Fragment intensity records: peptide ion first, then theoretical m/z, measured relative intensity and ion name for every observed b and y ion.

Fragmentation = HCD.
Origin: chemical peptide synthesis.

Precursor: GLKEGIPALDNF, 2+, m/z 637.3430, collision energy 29
(166.086, 6.0) (y1)
(171.113, 5.0) (b2)
(280.129, 23.0) (y2)
(348.208, 6.0) (b7++)
(395.156, 6.0) (y3)
(428.250, 56.0) (b4)
(485.272, 7.0) (b5)
(598.356, 90.0) (b6)
(676.330, 100.0) (y6)
(766.446, 33.0) (b8)
(879.530, 25.0) (b9)
(994.557, 25.0) (b10)
(1103.573, 6.0) (y10)

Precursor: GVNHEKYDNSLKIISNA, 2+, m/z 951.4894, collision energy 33
(136.074, 5.0) (Y immonium)
(157.097, 4.0) (b2)
(204.098, 10.0) (y2)
(291.130, 12.0) (y3)
(404.214, 6.0) (y4)
(408.199, 23.0) (b4)
(517.298, 5.0) (y5)
(529.239, 6.0) (b9++)
(537.242, 52.0) (b5)
(572.755, 13.0) (b10++)
(629.297, 20.0) (b11++)
(645.393, 12.0) (y6)
(665.337, 11.0) (b6)
(693.344, 69.0) (b12++)
(749.886, 100.0) (b13++)
(806.428, 39.0) (b14++)
(816.423, 10.0) (y14++)
(828.400, 9.0) (b7)
(849.944, 16.0) (b15++)
(906.966, 6.0) (b16++)
(943.427, 23.0) (b8)
(1057.470, 13.0) (b9)
(1074.579, 5.0) (y10)
(1144.502, 14.0) (b10)
(1257.586, 46.0) (b11)
(1385.681, 10.0) (b12)

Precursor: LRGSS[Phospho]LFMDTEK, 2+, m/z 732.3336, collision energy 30
(147.113, 64.0) (y1)
(270.192, 21.0) (b2)
(276.155, 34.0) (y2)
(377.203, 100.0) (y3)
(414.246, 10.0) (b4)
(492.230, 40.0) (y4)
(623.271, 35.0) (y5)
(675.792, 8.0) (y11++)
(770.339, 28.0) (y6)
(841.397, 29.0) (b7)
(883.423, 35.0) (y7)
(972.437, 15.0) (b8)
(1087.464, 46.0) (b9)
(1194.475, 13.0) (y10)
(1317.554, 23.0) (b11)

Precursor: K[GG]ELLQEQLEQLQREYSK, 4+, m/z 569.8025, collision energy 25
(147.113, 3.0) (y1)
(234.145, 3.0) (y2)
(243.140, 3.0) (b3++)
(299.682, 5.0) (b4++)
(363.711, 14.0) (b5++)
(372.188, 11.0) (b2)
(397.208, 2.0) (y3)
(405.709, 5.0) (y6++)
(428.232, 14.0) (b6++)
(431.898, 3.0) (y10+++)
(462.251, 3.0) (y7++)
(474.584, 3.0) (y11+++)
(485.272, 39.0) (b3)
(492.261, 8.0) (b7++)
(517.599, 2.0) (y12+++)
(526.280, 15.0) (y8++)
(548.803, 3.0) (b8++)
(560.285, 4.0) (y13+++)
(590.801, 70.0) (y9++)
(598.356, 46.0) (b4)
(613.325, 4.0) (b9++)
(647.344, 100.0) (y10++)
(677.354, 2.0) (b10++)
(682.352, 3.0) (y5)
(711.373, 62.0) (y11++)
(726.414, 27.0) (b5)
(775.894, 68.0) (y12++)
(839.923, 16.0) (y13++)
(855.457, 10.0) (b6)
(896.465, 2.0) (y14++)
(983.516, 6.0) (b7)
(1051.553, 1.0) (y8)

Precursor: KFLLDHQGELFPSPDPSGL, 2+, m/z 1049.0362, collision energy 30
(189.123, 2.0) (y2)
(276.155, 7.0) (y3)
(373.208, 100.0) (y4)
(389.255, 2.0) (b3)
(488.235, 7.0) (y5)
(502.339, 2.0) (b4)
(534.777, 2.0) (b9++)
(585.288, 54.0) (y6)
(591.319, 4.0) (b10++)
(617.366, 4.0) (b5)
(664.854, 6.0) (b11++)
(672.320, 9.0) (y7)
(713.380, 2.0) (b12++)
(754.425, 8.0) (b6)
(756.896, 2.0) (b13++)
(769.373, 50.0) (y8)
(862.936, 6.0) (b15++)
(882.483, 8.0) (b7)
(911.455, 1.0) (y17++)
(916.441, 12.0) (y9)
(939.505, 3.0) (b8)
(954.978, 2.0) (b17++)
(983.489, 2.0) (b18++)
(1068.547, 9.0) (b9)
(1181.631, 16.0) (b10)
(1215.589, 1.0) (y12)
(1328.700, 29.0) (b11)

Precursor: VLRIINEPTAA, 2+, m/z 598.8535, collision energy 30
(161.092, 25.0) (y2)
(213.160, 4.0) (b2)
(262.140, 3.0) (y3)
(298.218, 2.0) (b5++)
(355.240, 3.0) (b6++)
(359.193, 32.0) (y4)
(369.261, 8.0) (b3)
(419.761, 16.0) (b7++)
(468.287, 11.0) (b8++)
(482.345, 5.0) (b4)
(488.235, 1.0) (y5)
(518.811, 12.0) (b9++)
(554.330, 4.0) (b10++)
(595.429, 20.0) (b5)
(709.472, 21.0) (b6)
(838.515, 100.0) (b7)
(935.567, 1.0) (b8)
(984.547, 4.0) (y9)
(1036.615, 22.0) (b9)

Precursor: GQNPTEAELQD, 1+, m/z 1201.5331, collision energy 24
(575.267, 8.0) (y5)
(627.273, 34.0) (b6)
(698.310, 41.0) (b7)
(704.310, 9.0) (y6)
(827.353, 72.0) (b8)
(902.410, 70.0) (y8)
(940.437, 100.0) (b9)
(1016.453, 23.0) (y9)
(1068.496, 83.0) (b10)